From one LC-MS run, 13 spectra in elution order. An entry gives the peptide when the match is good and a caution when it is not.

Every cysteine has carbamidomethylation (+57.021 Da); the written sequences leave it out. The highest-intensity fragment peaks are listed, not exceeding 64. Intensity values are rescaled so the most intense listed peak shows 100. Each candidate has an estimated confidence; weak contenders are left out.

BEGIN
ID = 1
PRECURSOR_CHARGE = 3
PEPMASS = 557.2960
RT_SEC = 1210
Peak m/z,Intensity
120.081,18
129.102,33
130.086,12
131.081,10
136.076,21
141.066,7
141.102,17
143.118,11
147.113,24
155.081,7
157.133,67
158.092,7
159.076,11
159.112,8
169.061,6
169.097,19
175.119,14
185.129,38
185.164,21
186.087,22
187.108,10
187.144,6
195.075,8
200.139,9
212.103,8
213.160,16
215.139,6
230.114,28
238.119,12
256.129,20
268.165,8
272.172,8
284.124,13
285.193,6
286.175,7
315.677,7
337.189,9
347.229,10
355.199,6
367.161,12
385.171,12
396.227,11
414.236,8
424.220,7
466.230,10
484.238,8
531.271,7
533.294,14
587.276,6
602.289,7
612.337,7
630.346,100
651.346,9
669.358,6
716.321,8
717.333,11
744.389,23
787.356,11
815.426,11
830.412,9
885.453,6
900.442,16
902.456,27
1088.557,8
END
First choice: ALTQPASVSANPGETVK 99%
Peaks accounted for: 129.102 = y1-H2O; 130.086 = y1-NH3; 131.081 = internal AS-CO; 141.066 = internal AS-H2O; 141.102 = internal PA-CO; 147.113 = y1; 155.081 = internal PG; 157.133 = a2; 158.092 = internal AN-CO; 159.076 = internal AS; 159.112 = internal SV-CO; 169.097 = internal PA; 185.129 = b2; 186.087 = internal AN; 187.108 = internal SV; 187.144 = internal LT-CO; 212.103 = internal NP; 215.139 = internal LT; 230.114 = internal TQ; 238.119 = internal PAS-H2O; 256.129 = internal PAS; 268.165 = b3-H2O; 284.124 = internal PGE; 286.175 = b3; 315.677 = y6(2+); 347.229 = y3; 355.199 = internal PASV; 385.171 = internal PGET; 396.227 = b4-H2O; 414.236 = b4; 484.238 = internal PGETV; 533.294 = y5; 612.337 = y6-H2O; 630.346 = y6; 651.346 = b7-H2O; 669.358 = b7; 744.389 = y7; 815.426 = y8; 902.456 = y9; 1088.557 = y11

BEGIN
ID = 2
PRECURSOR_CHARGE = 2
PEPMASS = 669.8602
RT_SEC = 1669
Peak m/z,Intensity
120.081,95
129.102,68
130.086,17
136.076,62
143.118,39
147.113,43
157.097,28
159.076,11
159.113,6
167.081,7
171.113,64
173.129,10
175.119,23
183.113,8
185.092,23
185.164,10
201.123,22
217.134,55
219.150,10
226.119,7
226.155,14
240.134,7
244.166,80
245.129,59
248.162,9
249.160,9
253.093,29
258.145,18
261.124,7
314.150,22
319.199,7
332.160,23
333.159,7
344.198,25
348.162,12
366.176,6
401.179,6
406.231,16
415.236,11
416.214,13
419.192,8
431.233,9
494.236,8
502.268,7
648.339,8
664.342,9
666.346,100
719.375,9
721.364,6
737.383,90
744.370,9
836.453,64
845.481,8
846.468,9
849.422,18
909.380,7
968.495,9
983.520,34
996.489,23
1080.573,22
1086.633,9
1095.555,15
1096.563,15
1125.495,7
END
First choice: VASPFVAPYSATK picked at isotope +1 99%
Peaks accounted for: 120.081 = imm(F); 129.102 = y1-H2O; 130.086 = y1-NH3; 136.076 = imm(Y); 143.118 = a2; 147.113 = y1; 157.097 = internal SP-CO; 159.076 = internal AS; 167.081 = internal SP-H2O; 171.113 = b2; 185.092 = internal SP; 217.134 = internal PF-CO; 240.134 = b3-H2O; 245.129 = internal PF; 248.162 = y2; 258.145 = b3; 261.124 = internal PY; 314.150 = internal SPF-H2O; 319.199 = y3; 332.160 = internal SPF; 344.198 = internal PFV; 406.231 = y4; 415.236 = internal PFVA; 419.192 = internal APYS; 431.233 = internal SPFV; 502.268 = b5; 648.339 = y6-H2O; 666.346 = y6; 719.375 = y7-H2O; 737.383 = y7; 836.453 = y8; 983.520 = y9; 1080.573 = y10

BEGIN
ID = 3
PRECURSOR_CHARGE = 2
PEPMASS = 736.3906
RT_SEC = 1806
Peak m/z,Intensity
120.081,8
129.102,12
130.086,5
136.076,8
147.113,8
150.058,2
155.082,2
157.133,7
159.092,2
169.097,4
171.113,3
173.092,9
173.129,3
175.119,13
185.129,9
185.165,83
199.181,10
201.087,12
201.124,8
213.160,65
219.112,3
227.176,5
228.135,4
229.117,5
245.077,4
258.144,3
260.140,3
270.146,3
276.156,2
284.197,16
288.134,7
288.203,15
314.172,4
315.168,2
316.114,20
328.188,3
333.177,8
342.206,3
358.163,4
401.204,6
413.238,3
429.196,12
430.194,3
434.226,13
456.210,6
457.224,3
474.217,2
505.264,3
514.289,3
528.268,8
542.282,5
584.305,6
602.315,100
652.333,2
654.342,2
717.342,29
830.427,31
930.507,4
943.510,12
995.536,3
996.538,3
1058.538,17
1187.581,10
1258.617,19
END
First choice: VLAEDIIDPATGEK picked at isotope +1 99%
Peaks accounted for: 129.102 = y1-H2O; 130.086 = y1-NH3; 147.113 = y1; 155.082 = internal AT-H2O; 157.133 = internal LA-CO; 169.097 = internal PA; 173.092 = internal AT; 185.129 = internal LA; 185.165 = a2; 199.181 = internal II-CO; 201.087 = internal AE; 201.124 = internal DI-CO; 213.160 = b2; 227.176 = internal II; 229.117 = internal DI; 245.077 = internal ED; 258.144 = y2-H2O; 270.146 = internal PAT; 276.156 = y2; 284.197 = b3; 314.172 = internal LAE; 315.168 = y3-H2O; 316.114 = internal AED; 333.177 = y3; 342.206 = internal DII; 358.163 = internal EDI; 413.238 = b4; 429.196 = internal LAED; 434.226 = y4; 456.210 = internal PATGE; 505.264 = y5; 528.268 = b5; 584.305 = y6-H2O; 602.315 = y6; 717.342 = y7; 830.427 = y8; 943.510 = y9; 1058.538 = y10; 1187.581 = y11; 1258.617 = y12

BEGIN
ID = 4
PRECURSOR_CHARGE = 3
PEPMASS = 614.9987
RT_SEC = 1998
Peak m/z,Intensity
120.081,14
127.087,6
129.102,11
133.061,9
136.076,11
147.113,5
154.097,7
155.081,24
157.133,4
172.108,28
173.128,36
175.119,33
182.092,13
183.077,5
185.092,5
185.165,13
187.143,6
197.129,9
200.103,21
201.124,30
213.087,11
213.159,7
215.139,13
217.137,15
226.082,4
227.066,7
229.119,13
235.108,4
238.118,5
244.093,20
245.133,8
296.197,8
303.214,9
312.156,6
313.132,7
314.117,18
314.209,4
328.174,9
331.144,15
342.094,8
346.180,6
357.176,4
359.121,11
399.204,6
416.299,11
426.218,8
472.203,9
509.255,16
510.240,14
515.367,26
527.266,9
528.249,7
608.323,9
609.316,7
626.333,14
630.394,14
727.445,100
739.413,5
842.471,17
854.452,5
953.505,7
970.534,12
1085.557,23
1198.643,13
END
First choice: QAMLTVLDQDPDVLKR picked at isotope +1 99%
Peaks accounted for: 172.108 = a2; 173.128 = internal TV-CO; 175.119 = y1; 182.092 = b2-H2O; 183.077 = b2-NH3; 185.092 = internal DP-CO; 185.165 = internal VL-CO; 187.143 = internal LT-CO; 197.129 = internal LT-H2O; 200.103 = b2; 201.124 = internal TV; 213.087 = internal DP; 213.159 = internal VL; 215.139 = internal LT; 217.137 = internal ML-CO; 229.119 = internal LD; 244.093 = internal DQ; 245.133 = internal ML; 296.197 = internal LTV-H2O; 303.214 = y2; 312.156 = internal PDV; 313.132 = b3-H2O; 314.117 = b3-NH3; 314.209 = internal LTV; 331.144 = b3; 346.180 = internal MLT; 357.176 = internal LDQ; 359.121 = internal DQD; 416.299 = y3; 426.218 = b4-H2O; 472.203 = internal LDQD; 515.367 = y4; 527.266 = b5-H2O; 528.249 = b5-NH3; 626.333 = b6-H2O; 630.394 = y5; 727.445 = y6; 739.413 = b7-H2O; 842.471 = y7; 854.452 = b8-H2O; 953.505 = y8-NH3; 970.534 = y8; 1085.557 = y9; 1198.643 = y10

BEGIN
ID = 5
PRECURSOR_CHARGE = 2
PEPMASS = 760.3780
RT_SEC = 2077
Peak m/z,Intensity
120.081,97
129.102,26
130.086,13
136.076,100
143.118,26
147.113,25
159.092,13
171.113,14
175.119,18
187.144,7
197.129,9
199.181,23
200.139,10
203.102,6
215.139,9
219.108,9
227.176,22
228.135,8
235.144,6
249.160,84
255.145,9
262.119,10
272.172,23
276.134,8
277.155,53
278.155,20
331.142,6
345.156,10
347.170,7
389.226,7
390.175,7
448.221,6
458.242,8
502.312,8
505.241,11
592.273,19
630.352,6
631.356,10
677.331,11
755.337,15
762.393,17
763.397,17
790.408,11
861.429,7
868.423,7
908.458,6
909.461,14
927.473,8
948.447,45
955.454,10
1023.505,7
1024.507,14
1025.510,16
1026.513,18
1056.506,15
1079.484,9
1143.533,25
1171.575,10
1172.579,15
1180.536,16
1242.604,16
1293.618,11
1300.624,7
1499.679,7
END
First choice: LYVSTSLYSGWDK picked at isotope +1 99%
Peaks accounted for: 129.102 = y1-H2O; 130.086 = y1-NH3; 136.076 = imm(Y); 147.113 = y1; 159.092 = imm(W); 249.160 = a2; 277.155 = b2; 331.142 = internal SGW; 448.221 = y3; 505.241 = y4; 592.273 = y5; 755.337 = y6; 868.423 = y7; 955.454 = y8; 1056.506 = y9; 1143.533 = y10; 1242.604 = y11

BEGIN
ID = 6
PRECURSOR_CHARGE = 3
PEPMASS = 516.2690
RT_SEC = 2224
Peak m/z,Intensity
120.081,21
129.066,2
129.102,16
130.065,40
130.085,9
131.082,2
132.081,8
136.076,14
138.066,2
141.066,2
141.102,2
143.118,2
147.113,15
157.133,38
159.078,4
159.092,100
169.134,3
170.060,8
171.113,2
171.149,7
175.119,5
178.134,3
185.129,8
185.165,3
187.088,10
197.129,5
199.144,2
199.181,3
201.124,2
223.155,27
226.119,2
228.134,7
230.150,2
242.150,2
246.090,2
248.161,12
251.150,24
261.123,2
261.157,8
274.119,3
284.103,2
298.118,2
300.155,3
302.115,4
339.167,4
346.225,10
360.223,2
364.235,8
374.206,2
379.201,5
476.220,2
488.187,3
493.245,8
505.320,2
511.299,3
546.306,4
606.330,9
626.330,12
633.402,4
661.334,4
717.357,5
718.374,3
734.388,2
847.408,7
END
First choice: HILFDWQINMTK picked at isotope +1 99%
Peaks accounted for: 120.081 = imm(F); 129.102 = y1-H2O; 130.085 = y1-NH3; 147.113 = y1; 159.092 = imm(W); 223.155 = a2; 228.134 = internal IN; 230.150 = y2-H2O; 242.150 = internal QI; 246.090 = internal NM; 248.161 = y2; 251.150 = b2; 274.119 = internal DW-CO; 302.115 = internal DW; 346.225 = b3-H2O; 364.235 = b3; 379.201 = y3; 476.220 = y4-NH3; 493.245 = y4; 511.299 = b4; 606.330 = y5; 626.330 = b5; 717.357 = y6-NH3; 734.388 = y6

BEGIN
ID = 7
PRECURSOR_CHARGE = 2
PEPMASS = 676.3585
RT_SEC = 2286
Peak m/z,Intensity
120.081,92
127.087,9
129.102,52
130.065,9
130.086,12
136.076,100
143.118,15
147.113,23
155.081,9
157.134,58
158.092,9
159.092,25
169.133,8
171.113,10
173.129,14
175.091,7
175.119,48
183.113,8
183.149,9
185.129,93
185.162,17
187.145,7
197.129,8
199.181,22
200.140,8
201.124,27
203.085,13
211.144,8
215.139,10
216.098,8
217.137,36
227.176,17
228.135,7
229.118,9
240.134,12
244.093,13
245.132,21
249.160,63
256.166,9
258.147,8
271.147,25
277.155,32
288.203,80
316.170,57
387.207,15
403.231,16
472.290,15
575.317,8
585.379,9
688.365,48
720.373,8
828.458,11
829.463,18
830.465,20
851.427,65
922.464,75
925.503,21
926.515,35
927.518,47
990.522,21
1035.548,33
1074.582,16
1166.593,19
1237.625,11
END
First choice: IAMLAYGIDDLR picked at isotope +1 99%
Peaks accounted for: 136.076 = imm(Y); 143.118 = internal GI-CO; 157.134 = a2; 158.092 = y1-NH3; 171.113 = internal GI; 175.091 = internal AM-CO; 175.119 = y1; 185.129 = b2; 201.124 = internal ID-CO; 203.085 = internal AM; 217.137 = internal ML-CO; 229.118 = internal ID; 245.132 = internal ML; 288.203 = y2; 316.170 = b3; 387.207 = internal AMLA; 403.231 = y3; 688.365 = y6; 720.373 = b7; 851.427 = y7; 922.464 = y8; 1035.548 = y9; 1166.593 = y10; 1237.625 = y11

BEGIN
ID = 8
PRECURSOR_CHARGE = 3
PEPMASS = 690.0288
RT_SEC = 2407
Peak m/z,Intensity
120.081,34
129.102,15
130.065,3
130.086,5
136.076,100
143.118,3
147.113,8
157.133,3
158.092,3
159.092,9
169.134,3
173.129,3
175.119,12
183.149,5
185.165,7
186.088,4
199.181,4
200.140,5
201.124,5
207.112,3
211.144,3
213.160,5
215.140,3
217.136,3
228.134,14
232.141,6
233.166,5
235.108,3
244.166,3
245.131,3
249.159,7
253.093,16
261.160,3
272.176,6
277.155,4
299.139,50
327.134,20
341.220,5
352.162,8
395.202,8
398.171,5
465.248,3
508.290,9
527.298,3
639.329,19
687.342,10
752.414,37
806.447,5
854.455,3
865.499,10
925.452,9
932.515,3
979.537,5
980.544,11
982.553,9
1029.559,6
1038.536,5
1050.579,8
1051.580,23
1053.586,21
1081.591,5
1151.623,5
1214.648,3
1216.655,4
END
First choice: DHVLLFNDAHVLMSSLGAK picked at isotope +1 75%; other 25%
Peaks accounted for: 120.081 = imm(F); 129.102 = y1-H2O; 130.086 = y1-NH3; 147.113 = y1; 200.140 = y2-H2O; 201.124 = y2-NH3; 253.093 = b2; 352.162 = b3; 465.248 = b4; 806.447 = y8

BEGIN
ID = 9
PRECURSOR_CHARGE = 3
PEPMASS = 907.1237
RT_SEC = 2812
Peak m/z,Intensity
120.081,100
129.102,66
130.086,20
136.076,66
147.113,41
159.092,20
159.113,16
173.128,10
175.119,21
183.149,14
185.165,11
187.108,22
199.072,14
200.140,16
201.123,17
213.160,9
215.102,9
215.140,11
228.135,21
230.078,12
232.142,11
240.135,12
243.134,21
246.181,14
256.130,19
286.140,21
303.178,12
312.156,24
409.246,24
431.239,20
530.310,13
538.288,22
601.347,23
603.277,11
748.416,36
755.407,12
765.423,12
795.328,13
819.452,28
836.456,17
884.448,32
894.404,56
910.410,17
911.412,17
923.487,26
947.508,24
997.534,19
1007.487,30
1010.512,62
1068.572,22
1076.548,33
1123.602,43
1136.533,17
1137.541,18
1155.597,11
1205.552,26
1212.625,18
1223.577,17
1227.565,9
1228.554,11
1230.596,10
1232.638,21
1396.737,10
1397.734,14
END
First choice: KEVCDYVIESVSSVLSSANIEYVK picked at isotope +1 99%
Peaks accounted for: 129.102 = y1-H2O; 130.086 = y1-NH3; 136.076 = imm(Y); 147.113 = y1; 240.135 = b2-H2O; 246.181 = y2; 409.246 = y3; 538.288 = y4; 603.277 = b10-H2O(2+); 748.416 = y14(2+); 765.423 = y6; 795.328 = b6; 836.456 = y7; 894.404 = b7; 923.487 = y8; 1007.487 = b8; 1010.512 = y9; 1123.602 = y10; 1136.533 = b9; 1137.541 = b9 iso1; 1205.552 = b10-H2O; 1223.577 = b10; 1396.737 = y13; 1397.734 = y13 iso1

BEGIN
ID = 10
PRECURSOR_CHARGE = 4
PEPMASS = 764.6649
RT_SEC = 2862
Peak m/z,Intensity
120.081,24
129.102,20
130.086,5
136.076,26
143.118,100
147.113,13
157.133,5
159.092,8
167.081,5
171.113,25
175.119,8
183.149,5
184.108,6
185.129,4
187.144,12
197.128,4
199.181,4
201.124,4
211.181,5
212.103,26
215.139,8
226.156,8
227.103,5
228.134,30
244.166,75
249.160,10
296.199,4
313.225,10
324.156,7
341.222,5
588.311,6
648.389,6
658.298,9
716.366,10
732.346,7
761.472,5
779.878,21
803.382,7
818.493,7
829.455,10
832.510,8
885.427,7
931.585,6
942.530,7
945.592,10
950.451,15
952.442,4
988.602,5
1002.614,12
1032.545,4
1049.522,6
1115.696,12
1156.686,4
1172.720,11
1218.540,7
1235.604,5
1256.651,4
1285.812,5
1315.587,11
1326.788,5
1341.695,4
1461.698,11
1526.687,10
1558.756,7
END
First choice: GIGLGLVQHLLALPNPPEWVFAGCRDPK picked at isotope +1 99%
Peaks accounted for: 120.081 = imm(F); 129.102 = y1-H2O; 130.086 = y1-NH3; 143.118 = a2; 147.113 = y1; 157.133 = internal LA-CO; 159.092 = imm(W); 171.113 = b2; 184.108 = internal PN-CO; 185.129 = internal LA; 212.103 = internal PN; 226.156 = y2-H2O; 227.103 = internal PE; 228.134 = b3; 244.166 = y2; 313.225 = a4; 324.156 = internal PPE; 341.222 = b4; 658.298 = y5-NH3; 732.346 = y6; 779.878 = y13(2+); 803.382 = y7; 885.427 = y15(2+); 950.451 = y8; 988.602 = b10; 1049.522 = y9; 1172.720 = b12; 1235.604 = y10; 1285.812 = b13; 1461.698 = y12; 1558.756 = y13

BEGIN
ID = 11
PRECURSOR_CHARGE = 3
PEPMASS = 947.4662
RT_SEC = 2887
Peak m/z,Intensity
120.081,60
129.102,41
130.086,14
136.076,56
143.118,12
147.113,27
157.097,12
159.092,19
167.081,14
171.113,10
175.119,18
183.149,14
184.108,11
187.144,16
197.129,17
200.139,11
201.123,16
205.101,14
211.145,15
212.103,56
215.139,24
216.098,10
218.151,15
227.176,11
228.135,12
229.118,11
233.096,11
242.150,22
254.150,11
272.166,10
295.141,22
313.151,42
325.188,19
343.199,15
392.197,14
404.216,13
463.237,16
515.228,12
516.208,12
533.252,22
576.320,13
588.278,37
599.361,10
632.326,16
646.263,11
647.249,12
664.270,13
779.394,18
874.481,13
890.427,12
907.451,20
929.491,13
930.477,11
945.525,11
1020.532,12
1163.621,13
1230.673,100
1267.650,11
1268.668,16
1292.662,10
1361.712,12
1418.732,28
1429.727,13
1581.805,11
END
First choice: AGLTMADIDVFEFHEAFAGQILANMK picked at isotope +1 90%
Peaks accounted for: 120.081 = imm(F); 129.102 = y1-H2O; 130.086 = y1-NH3; 147.113 = y1; 242.150 = b3; 325.188 = b4-H2O; 343.199 = b4; 392.197 = y3; 463.237 = y4; 576.320 = y5; 874.481 = y8; 945.525 = y9; 1163.621 = y11; 1292.662 = y12; 1429.727 = y13

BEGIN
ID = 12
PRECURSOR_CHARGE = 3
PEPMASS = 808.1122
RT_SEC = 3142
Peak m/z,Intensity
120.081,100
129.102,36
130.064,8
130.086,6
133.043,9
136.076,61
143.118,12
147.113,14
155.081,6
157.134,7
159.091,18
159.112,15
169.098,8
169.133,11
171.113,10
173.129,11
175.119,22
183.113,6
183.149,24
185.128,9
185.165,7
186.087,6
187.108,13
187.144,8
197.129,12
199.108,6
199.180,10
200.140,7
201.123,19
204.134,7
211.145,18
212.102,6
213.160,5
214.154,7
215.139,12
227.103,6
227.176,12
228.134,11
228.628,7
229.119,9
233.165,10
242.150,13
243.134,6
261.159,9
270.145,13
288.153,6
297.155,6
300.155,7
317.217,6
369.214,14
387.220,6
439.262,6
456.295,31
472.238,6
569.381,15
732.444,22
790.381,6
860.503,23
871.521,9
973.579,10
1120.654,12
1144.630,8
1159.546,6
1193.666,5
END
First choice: SVTVVQGMVETAVFLQYLPAIR picked at isotope +1 90%
Peaks accounted for: 120.081 = imm(F); 136.076 = imm(Y); 143.118 = internal AV-CO; 157.134 = internal AI-CO; 159.112 = a2; 169.098 = b2-H2O; 171.113 = internal AV; 173.129 = internal VT-CO; 175.119 = y1; 183.113 = internal VT-H2O; 183.149 = internal LP-CO; 185.128 = internal AI; 186.087 = internal QG; 187.108 = b2; 200.140 = internal VQ-CO; 201.123 = internal VT; 211.145 = internal LP; 214.154 = internal LQ-CO; 228.134 = internal VQ; 229.119 = internal VE; 233.165 = internal FL-CO; 242.150 = internal LQ; 261.159 = internal FL; 270.145 = b3-H2O; 288.153 = b3; 369.214 = b4-H2O; 387.220 = b4; 439.262 = y4-NH3; 456.295 = y4; 569.381 = y5; 732.444 = y6; 860.503 = y7; 973.579 = y8; 1120.654 = y9

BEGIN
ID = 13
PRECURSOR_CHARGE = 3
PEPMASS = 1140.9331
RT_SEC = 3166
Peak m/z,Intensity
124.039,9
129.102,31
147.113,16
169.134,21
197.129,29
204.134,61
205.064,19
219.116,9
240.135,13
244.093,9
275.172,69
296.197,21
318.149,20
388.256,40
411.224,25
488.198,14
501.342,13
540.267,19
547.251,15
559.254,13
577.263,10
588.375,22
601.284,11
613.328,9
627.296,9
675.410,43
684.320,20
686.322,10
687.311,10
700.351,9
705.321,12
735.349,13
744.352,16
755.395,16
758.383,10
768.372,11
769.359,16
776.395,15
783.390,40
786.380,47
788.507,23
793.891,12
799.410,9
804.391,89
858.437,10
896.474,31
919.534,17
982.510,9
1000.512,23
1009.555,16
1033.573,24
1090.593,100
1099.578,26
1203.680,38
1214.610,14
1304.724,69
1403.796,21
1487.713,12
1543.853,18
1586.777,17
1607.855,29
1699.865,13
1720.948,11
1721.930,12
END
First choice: EKGFDQVPVVDESGVILGM(ox)VTLGNMLSSLLAGK picked at isotope +1 99%
Peaks accounted for: 129.102 = y1-H2O; 147.113 = y1; 169.134 = internal VP-CO; 197.129 = internal VP; 204.134 = y2; 205.064 = internal GM(ox); 240.135 = b2-H2O; 244.093 = internal DQ; 275.172 = y3; 296.197 = internal VPV; 318.149 = internal LGM(ox); 388.256 = y4; 411.224 = internal PVVD; 501.342 = y5; 540.267 = internal PVVDE; 559.254 = b5-H2O; 577.263 = b5; 588.375 = y6; 627.296 = internal PVVDES; 675.410 = y7; 687.311 = b6-H2O; 705.321 = b6; 735.349 = b14-H2O(2+); 744.352 = b14(2+); 776.395 = a7; 786.380 = b7-H2O; 793.891 = b15(2+); 804.391 = b7; 919.534 = y9; 982.510 = b9-H2O; 1000.512 = b9; 1033.573 = y10; 1090.593 = y11; 1099.578 = b10; 1203.680 = y12; 1214.610 = b11; 1304.724 = y13; 1403.796 = y14; 1487.713 = b14; 1543.853 = y16-CH4SO; 1586.777 = b15; 1607.855 = y16; 1699.865 = b16; 1720.948 = y17

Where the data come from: Proteins were cut into peptides with trypsin. Instrument: Q Exactive HF, HCD.